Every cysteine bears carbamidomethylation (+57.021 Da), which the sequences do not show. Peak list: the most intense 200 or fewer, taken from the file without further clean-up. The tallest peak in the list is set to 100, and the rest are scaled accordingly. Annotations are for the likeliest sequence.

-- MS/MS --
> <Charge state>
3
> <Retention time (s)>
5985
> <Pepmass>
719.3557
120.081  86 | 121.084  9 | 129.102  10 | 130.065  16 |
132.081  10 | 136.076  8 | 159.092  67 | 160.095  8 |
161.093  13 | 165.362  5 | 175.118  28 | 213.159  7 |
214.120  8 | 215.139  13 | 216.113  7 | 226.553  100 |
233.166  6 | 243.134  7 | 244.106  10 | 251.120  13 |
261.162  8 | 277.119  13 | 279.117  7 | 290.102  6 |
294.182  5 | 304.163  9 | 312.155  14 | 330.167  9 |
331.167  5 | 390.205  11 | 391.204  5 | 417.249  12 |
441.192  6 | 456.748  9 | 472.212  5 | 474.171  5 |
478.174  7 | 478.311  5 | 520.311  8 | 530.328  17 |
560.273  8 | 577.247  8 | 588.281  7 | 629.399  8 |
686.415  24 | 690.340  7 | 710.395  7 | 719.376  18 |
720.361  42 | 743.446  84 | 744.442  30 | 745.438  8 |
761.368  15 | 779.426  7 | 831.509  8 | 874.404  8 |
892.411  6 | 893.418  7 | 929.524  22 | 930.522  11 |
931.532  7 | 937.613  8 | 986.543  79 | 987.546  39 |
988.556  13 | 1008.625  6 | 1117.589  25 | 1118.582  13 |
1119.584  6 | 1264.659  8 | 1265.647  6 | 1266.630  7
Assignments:
* 120.081 = immonium F
* 121.084 = immonium F isotope
* 159.092 = immonium W
* 160.095 = immonium W isotope
* 161.093 = a2
* 175.118 = y1
* 213.159 = VI internal
* 214.120 = GGV internal
* 215.139 = IE-CO internal
* 216.113 = GW-CO internal
* 243.134 = IE internal
* 244.106 = GW internal
* 251.120 = MF-CO internal
* 279.117 = MF internal
* 290.102 = SSD internal
* 304.163 = y2
* 417.249 = y3
* 456.748 = y8-NH3^2+
* 478.174 = b5
* 530.328 = y4
* 577.247 = b6
* 629.399 = y5
* 686.415 = y6
* 690.340 = b7
* 743.446 = y7
* 761.368 = b8
* 874.404 = b9-H2O
* 892.411 = b9
* 893.418 = b9 isotope
* 929.524 = y8
* 930.522 = y8 isotope
* 931.532 = y8 2nd isotope
* 986.543 = y9
* 987.546 = y9 isotope
* 988.556 = y9 2nd isotope
* 1117.589 = y10
* 1264.659 = y11
Proposed peptides:
1) TSSSDVIAMFMGWGGVLIER	near certain
Modifications: none; Calculated monoisotopic mass: 2155.0442 Da; Precursor error: +0.5 ppm; Backbone bonds with an ion: 15 of 19; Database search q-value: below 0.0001; Source protein: ABC-type dipeptide transport system, periplasmic component (Ferpe_1837, H9UEE5); Position in protein: 53-72; Protein's organism: Fervidobacterium pennivorans; Specificity: one end was not made by the enzyme

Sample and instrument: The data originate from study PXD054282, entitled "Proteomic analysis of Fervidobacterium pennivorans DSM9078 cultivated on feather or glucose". The material is from Fervidobacterium pennivorans DSM 9078. The sample: strain: DSM 9078; genome: CP003260. Proteins were subjected to digestion with trypsin. The mass spectrometer was Orbitrap Exploris 480.